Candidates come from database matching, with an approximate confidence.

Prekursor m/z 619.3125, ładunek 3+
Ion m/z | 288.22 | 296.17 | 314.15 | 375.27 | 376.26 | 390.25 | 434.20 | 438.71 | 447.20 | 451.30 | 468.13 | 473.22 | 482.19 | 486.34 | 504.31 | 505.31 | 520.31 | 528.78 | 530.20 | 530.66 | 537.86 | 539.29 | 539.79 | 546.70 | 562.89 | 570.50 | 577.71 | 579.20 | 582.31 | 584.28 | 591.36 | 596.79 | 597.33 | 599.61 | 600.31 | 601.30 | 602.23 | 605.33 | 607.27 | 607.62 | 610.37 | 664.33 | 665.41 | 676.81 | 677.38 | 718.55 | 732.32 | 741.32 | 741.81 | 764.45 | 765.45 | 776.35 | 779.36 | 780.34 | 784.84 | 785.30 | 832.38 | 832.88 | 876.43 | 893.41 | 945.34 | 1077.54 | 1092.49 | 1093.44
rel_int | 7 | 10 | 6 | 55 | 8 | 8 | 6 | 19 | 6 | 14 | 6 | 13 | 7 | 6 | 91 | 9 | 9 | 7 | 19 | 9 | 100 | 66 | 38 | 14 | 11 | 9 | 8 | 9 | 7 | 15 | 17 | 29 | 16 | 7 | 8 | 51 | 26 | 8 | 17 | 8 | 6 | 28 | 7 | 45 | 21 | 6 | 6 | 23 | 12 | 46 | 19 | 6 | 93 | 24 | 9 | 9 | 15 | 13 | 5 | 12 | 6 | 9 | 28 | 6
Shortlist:
1) [TMTpro]-ETEDPSEFLESLR (99%)
Theoretical neutral mass: 1854.9172 Da; Order not fixed by the main ion series: T2-E3, F8-L9, L12-R13
Labelled peaks:
537.86,b7-H2O++
779.36,b4
504.31,y4
539.29,y9++
375.27,y3
764.45,y6
676.81,b9++
596.79,y10++
664.33,b3
1092.49,b7
780.34,b4 isotope
741.32,b10++
765.45,y6 isotope
832.38,b12-H2O++
546.70,b7++
473.22,b6-H2O++
893.41,y7
505.31,y4 isotope
784.84,b11++
1077.54,y9
376.26,y3 isotope
600.31,y5-NH3
665.41,b3 isotope
288.22,y2
486.34,y4-H2O
447.20,y7++
434.20,b1
732.32,b10-H2O++
1093.44,b7 isotope
876.43,b5

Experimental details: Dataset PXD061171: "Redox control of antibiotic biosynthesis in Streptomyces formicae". The sample was taken from Streptomyces formicae. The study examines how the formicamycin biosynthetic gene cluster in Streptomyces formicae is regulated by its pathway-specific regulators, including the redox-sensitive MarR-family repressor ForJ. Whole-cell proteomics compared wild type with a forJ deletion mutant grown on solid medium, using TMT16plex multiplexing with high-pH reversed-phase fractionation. The peptides come from proteins digested with trypsin. For these measurements the instrument was Orbitrap Eclipse and fragmentation was done by CID. Low-resolution MS/MS; allow 0.5 m/z on fragment masses.